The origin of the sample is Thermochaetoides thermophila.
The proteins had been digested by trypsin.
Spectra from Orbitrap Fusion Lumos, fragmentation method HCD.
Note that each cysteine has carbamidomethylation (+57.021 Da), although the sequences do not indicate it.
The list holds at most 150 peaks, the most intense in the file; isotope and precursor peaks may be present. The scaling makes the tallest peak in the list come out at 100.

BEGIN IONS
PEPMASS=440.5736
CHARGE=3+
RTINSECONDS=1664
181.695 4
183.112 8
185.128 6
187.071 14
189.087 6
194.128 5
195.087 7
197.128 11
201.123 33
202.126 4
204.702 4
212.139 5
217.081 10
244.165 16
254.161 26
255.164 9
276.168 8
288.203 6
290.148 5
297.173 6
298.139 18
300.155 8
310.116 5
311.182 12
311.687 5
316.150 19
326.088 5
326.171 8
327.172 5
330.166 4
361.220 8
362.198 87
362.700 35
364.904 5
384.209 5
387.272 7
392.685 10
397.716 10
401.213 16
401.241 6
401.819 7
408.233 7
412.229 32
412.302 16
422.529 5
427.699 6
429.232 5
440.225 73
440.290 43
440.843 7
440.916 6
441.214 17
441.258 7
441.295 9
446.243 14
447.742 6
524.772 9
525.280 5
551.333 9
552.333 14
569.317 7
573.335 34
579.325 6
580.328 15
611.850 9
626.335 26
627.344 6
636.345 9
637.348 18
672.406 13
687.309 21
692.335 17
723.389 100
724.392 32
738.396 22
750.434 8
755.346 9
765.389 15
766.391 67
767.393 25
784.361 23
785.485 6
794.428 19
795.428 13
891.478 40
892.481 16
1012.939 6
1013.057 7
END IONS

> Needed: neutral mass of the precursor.
By the relation M = (m/z − 1.00728) × 3, M is 1318.699 Da.

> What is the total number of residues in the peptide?
Its length is 13 residues.

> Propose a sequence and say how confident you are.
VTDLPAPGSGHIR
Posterior probability: 99%

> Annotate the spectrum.
288.203 (y2) | 569.317 (y5) | 626.335 (y6) | 723.389 (y7) | 362.198 (y7++) | 794.428 (y8) | 397.716 (y8++) | 891.478 (y9) | 446.243 (y9++) | 201.123 (b2) | 316.150 (b3) | 429.232 (b4) | 408.233 (y3-NH3) | 183.112 (b2-H2O) | 298.139 (b3-H2O) | 401.241 (a4) | 326.171 (internal-DLP) | 330.166 (internal-TDL) | 202.126 (b2 iso1) | 362.700 (y7++ iso1) | 627.344 (y6 iso1) | 724.392 (y7 iso1) | 795.428 (y8 iso1) | 892.481 (y9 iso1)
Another precursor seems to contribute: VGHDKLVGEVIR [z=3] - 387.272 (y3) | 573.335 (y5) | 672.406 (y6) | 785.485 (y7)